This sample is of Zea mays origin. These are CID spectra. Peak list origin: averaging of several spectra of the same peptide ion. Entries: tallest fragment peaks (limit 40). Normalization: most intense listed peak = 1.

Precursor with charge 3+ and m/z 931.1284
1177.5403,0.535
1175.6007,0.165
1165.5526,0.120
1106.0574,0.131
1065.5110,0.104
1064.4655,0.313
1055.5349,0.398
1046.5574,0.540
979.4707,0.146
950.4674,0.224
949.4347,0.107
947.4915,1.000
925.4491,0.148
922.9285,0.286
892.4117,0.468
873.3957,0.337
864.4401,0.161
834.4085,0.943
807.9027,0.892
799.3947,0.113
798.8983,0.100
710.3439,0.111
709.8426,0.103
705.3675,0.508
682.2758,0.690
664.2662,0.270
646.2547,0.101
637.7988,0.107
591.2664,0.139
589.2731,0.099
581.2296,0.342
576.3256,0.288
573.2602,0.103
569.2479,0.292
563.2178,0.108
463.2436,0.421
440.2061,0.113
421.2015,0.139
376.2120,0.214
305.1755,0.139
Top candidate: ASVYC[Carbamidomethyl]TPIGDLPVDQEVIEELSATGK
ID confidence: 0.99
Competing matches: none found
PTMs: carbamidomethylation on C5
Calculated monoisotopic mass: 2790.3633 Da
Stretches of unproven order: A1-Y4, P7-I8, P12-V13, D14-Q15, T24-K26
Interpreted peaks: 305.1755 = y3, 376.2120 = y4, 463.2436 = y5, 576.3256 = y6, 705.3675 = y7, 834.4085 = y8, 947.4915 = y9, 1046.5574 = y10, 1175.6007 = y11, 709.8426 = y13++, 807.9027 = y15++, 864.4401 = y16++, 950.4674 = y18++, 1055.5349 = y20++, 1106.0574 = y21++, 421.2015 = b4, 581.2296 = b5, 682.2758 = b6, 892.4117 = b8, 949.4347 = b9, 1064.4655 = b10, 1177.5403 = b11, 798.8983 = y15-H2O++, 799.3947 = y15-NH3++, 563.2178 = b5-H2O, 664.2662 = b6-H2O, 440.2061 = internal-PVDQ, 569.2479 = internal-PVDQE, 710.3439 = y13++ iso1